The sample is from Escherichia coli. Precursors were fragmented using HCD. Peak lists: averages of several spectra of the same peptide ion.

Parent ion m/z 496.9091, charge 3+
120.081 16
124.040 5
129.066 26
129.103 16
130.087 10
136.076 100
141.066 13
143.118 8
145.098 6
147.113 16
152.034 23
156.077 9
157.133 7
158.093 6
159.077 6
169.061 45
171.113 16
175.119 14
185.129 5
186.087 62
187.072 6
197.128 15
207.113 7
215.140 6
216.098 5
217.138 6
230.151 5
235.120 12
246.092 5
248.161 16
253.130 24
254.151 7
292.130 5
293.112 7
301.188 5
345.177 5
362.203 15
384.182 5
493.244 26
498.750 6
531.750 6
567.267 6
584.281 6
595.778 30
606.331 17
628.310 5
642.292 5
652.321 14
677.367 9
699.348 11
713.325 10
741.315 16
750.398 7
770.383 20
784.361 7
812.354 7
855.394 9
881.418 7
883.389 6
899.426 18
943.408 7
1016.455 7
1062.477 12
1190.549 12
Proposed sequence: GQIGAYEAALMNTK with a sodium ion in place of a proton (+21.982 Da) (unlocalised)
Match confidence: near certain, 99%
Other contenders: n/a
Protein match: Hydrogenase-1 large chain (hyaB, P0ACD8)
Location: 543-556
Species: Escherichia coli
Annotation: y1 147.113, y2 248.161, y3 362.203, y4 493.244, y5 606.331, y6 677.367, y8 899.426, y9++ 531.750, y10++ 567.267, y11 1190.549, y11++ 595.778, y12++ 652.321, b2 186.087, b7 741.315, b8 812.354, b9 883.389, y1-H2O 129.103, y1-NH3 130.087, y2-H2O 230.151, y3-NH3 345.177, y8-H2O 881.418, b2-NH3 169.061, a2 158.093, a7 713.325, a8 784.361, a9 855.394, int. GA 129.066, int. IG-CO 143.118, int. AL-CO 157.133, int. IG 171.113, int. AL 185.129, int. NT 216.098, int. MN 246.092, int. GAY 292.130, Y immonium 136.076